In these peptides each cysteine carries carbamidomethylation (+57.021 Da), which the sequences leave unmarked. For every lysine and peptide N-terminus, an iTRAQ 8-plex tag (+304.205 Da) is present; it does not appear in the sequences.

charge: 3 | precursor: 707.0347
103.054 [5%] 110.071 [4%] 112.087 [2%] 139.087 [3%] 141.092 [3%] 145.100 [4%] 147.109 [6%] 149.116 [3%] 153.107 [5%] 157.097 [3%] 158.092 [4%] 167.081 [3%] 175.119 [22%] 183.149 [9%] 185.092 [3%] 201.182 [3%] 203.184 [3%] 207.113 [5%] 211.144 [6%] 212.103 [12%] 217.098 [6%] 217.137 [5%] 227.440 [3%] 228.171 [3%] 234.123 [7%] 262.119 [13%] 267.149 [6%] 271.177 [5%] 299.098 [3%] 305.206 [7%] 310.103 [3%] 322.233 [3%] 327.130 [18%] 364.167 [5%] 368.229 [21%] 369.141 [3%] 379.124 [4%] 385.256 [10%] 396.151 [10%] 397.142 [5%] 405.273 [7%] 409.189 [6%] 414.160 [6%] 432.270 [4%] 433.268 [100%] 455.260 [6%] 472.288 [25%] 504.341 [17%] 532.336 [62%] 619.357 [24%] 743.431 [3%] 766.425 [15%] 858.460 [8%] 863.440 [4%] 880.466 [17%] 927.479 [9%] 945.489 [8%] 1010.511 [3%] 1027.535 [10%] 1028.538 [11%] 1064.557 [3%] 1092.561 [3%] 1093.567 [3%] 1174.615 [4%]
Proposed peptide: QVPNDSFFNFFSPLR
Confidence: 99%
Not ruled out: none
Modifications: only the fixed ones; Calculated mass: 2118.0841 Da; Precursor error: -0.9 ppm; Matched intensity: 81%; Bonds covered: 12 of 14
What each peak is:
mz,ion
433.268,b1
532.336,b2
472.288,y4
619.357,y5
175.119,y1
368.229,y3-17
327.130,PND internal
880.466,y7
504.341,a2
766.425,y6
262.119,FN internal
212.103,PN internal
1028.538,y8+i
385.256,y3
1027.535,y8
927.479,b6-18
183.149,PL-28 internal
945.489,b6
858.460,b5
405.273,a1
234.123,FN-28 internal
455.260,y4-17
414.160,PNDS internal
211.144,PL internal
409.189,FFN internal
271.177,y2-17
863.440,y7-17
158.092,y1-17
1174.615,y9
185.092,SP internal
743.431,b4
1093.567,b7+i
167.081,SP-18 internal
1092.561,b7
1010.511,y8-17
157.097,SP-28 internal
112.087,imm. R-17

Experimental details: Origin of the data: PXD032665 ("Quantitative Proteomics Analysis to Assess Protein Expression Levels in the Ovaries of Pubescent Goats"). Organism of origin: Capra hircus. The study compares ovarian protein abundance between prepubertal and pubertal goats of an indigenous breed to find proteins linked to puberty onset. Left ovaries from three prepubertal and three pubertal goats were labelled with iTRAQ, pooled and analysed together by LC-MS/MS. Peptides were produced with trypsin as the protease. Tandem mass spectra were obtained on Q Exactive HF.